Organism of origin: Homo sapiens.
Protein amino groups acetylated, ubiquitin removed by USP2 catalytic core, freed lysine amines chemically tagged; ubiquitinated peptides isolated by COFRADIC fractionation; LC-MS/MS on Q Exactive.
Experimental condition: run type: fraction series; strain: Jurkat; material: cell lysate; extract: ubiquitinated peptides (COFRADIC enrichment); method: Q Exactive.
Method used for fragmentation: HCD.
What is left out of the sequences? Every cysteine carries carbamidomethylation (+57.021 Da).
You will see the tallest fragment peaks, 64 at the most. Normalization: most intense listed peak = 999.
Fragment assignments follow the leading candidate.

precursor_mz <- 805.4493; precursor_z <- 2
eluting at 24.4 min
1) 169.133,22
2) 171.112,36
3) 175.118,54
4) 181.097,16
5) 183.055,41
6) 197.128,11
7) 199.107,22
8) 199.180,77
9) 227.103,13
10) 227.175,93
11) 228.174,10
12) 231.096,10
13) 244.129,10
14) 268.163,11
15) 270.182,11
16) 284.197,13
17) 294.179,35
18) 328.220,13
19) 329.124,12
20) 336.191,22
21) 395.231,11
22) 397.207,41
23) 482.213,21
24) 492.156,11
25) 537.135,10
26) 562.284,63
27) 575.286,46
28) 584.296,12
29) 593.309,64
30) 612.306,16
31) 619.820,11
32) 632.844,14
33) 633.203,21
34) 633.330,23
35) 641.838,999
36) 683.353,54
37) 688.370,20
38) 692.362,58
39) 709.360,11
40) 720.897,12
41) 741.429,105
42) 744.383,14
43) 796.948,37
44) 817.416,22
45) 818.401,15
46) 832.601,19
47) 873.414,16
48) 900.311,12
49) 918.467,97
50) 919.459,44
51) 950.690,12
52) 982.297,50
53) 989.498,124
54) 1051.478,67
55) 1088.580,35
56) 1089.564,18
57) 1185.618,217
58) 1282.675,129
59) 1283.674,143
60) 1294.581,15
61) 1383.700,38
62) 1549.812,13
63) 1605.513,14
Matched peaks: 641.838 y12++; 1185.618 y11; 1283.674 y12 iso1; 1282.675 y12; 989.498 y9; 918.467 y8; 227.175 b2; 199.180 a2; 593.309 y11++; 692.362 y13++; 683.353 y13-H2O++; 175.118 y1; 575.286 y5; 1383.700 y13; 171.112 VA internal; 1088.580 y10; 294.179 PPV internal; 633.330 y12-NH3++; 817.416 y7; 169.133 PV-CO internal; 199.107 TP internal; 688.370 y6; 181.097 TP-H2O internal; 328.220 b3; 395.231 TPPV internal; 268.163 PVA internal; 197.128 PV internal; 231.096 TE internal
Sequence: LLTPPVATELSQNAR
Assignment confidence: 99%
Mods: none
Calculated monoisotopic mass: 1608.8835 Da
Mass error: +0.3 ppm
Cleavages seen: 10 of 14
From protein: Cell cycle and apoptosis regulator protein 2 (CCAR2, Q8N163)
Location: 33-47
Residues whose order the peaks leave open: S11-A14